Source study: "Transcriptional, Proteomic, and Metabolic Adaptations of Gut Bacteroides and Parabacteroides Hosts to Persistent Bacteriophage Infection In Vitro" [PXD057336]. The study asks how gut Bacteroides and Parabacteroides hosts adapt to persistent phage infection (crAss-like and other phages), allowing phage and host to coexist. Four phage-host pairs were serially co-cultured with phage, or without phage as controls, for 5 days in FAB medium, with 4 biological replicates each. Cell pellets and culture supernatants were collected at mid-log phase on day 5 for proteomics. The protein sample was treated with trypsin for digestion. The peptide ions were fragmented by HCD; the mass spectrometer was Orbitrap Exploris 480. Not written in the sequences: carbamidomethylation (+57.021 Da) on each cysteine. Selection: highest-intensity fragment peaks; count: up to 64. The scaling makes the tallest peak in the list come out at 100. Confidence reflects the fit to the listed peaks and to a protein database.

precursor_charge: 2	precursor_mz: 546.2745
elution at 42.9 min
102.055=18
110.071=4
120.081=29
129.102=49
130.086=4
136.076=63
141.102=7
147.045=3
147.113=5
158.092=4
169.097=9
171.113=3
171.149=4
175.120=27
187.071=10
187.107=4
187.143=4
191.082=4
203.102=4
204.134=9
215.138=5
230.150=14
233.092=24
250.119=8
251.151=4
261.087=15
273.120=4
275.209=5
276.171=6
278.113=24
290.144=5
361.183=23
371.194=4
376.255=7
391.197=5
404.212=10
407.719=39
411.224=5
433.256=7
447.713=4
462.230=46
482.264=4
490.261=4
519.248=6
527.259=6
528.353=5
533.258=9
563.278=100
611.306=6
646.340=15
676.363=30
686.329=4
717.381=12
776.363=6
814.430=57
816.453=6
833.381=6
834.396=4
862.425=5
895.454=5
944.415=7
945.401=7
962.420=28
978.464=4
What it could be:
  YNPALEAEGK, 99%
Molecular formula: C48H74N12O17 | Theoretical neutral mass: 1090.5295 Da | Mass error: +4.5 ppm | Explained intensity: 41% | Backbone bonds with an ion: 7 of 9 | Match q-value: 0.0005 | Neutral mass: 1090.534 Da
Peaks accounted for:
imm E	102.055
y_1-H2O	129.102
y_1-NH3	130.086
imm Y	136.076
y_1	147.113
y_2-NH3	187.107
y_2	204.134
a_2	250.119
b_2-NH3	261.087
b_2	278.113
y_4	404.212
y_8^2	407.719
internal-PALE	411.224
internal-PALEA	482.264
y_5	533.258
internal-PALEAE	611.306
y_6	646.340
y_7	717.381
y_8	814.430
Further peaks fit a co-eluting peptide: FKDVNGDGEITTADR (3+), giving y_1 175.120, b_2 276.171, y_2 290.144, y_3 361.183, b_3 391.197, y_4 462.230, y_5 563.278, y_6 676.363, b_8 833.381, y_8 862.425, b_9 962.420